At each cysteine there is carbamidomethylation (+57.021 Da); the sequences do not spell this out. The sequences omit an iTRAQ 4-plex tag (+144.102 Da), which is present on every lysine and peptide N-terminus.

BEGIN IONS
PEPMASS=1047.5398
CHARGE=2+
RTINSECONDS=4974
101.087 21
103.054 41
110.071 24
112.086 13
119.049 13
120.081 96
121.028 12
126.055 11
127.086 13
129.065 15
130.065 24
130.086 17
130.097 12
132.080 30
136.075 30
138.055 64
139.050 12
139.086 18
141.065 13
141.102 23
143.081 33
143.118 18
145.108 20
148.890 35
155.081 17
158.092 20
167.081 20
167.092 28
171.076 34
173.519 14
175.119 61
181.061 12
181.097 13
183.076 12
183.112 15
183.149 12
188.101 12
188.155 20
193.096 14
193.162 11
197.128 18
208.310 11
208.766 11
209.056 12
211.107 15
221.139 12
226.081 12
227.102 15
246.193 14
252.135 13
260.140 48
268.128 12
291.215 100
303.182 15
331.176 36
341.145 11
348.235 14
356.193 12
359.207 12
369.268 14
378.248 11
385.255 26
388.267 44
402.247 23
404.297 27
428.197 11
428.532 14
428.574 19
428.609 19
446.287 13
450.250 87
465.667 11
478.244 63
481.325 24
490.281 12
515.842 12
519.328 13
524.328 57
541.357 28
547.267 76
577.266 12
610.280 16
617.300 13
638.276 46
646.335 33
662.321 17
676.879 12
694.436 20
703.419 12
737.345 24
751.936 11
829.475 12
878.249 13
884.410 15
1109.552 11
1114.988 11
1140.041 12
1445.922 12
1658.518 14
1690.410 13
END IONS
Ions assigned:
- 175.119: y1
- 541.357: y4
- 260.140: b1
- 331.176: b2
- 478.244: b3
- 638.276: b4
- 737.345: b5
- 884.410: b6
- 158.092: y1-NH3
- 524.328: y4-NH3
- 694.436: y6-NH3
- 303.182: a2
- 450.250: a3
- 610.280: a4
- 112.086: imm. R-NH3
- 120.081: imm. F
Candidates, best first:
1) DAFCVFEQNQGLPLRR | 99%
Formula: C89[13C]3H144N27[15N]O26S; Intensity explained: 29%; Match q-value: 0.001; Protein match: Amine oxidase [copper-containing] 3 (AOC3, Q16853); Taxon: Homo sapiens; Observed mass: 2093.065 Da; Residues the ladder does not order: E7-L12, P13-R15

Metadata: Biological source: Homo sapiens. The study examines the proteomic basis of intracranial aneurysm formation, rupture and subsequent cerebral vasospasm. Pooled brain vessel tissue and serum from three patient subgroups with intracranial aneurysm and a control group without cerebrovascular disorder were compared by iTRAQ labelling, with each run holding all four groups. Digestion was done with trypsin. Instrument used: LTQ Orbitrap. Fragmentation used: HCD.